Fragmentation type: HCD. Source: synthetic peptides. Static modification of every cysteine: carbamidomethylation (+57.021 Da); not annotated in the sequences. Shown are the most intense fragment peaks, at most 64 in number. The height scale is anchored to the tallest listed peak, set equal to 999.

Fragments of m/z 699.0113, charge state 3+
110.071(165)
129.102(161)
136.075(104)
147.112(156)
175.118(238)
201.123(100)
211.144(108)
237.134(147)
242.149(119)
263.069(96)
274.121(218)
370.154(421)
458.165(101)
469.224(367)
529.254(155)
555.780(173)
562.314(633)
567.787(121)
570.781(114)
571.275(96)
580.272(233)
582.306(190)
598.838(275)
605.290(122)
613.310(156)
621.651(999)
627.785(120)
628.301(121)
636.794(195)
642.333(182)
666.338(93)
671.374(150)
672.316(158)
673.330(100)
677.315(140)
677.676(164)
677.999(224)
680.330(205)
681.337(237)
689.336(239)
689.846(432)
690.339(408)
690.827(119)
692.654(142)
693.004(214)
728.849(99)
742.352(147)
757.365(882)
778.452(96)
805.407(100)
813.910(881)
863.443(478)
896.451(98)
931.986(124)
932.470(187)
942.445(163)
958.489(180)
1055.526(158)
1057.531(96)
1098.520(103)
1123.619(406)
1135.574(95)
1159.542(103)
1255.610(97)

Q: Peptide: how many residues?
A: It contains 19 residues.

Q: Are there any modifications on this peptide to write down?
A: The answer is no.

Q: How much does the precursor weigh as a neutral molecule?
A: In daltons, 2094.012, from (m/z − 1.00728) × 3.

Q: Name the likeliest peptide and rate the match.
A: {"TMHVLGLASQDSLHEDSVR": "99%"}

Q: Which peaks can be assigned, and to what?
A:
mz,ion
110.071,imm. H
175.118,y1+
242.149,int(GLA)
370.154,b3+
469.224,b4+
529.254,y9++
582.306,b5+
605.290,y5+
621.651,y17+++
627.785,y11-H2O++
636.794,y11++
672.316,y12++
693.004,prec-H2O+++
728.849,y13++
742.352,y6+
757.365,y14++
805.407,y15-NH3++
813.910,y15++
863.443,y16++
931.986,y17++
1135.574,b11-H2O+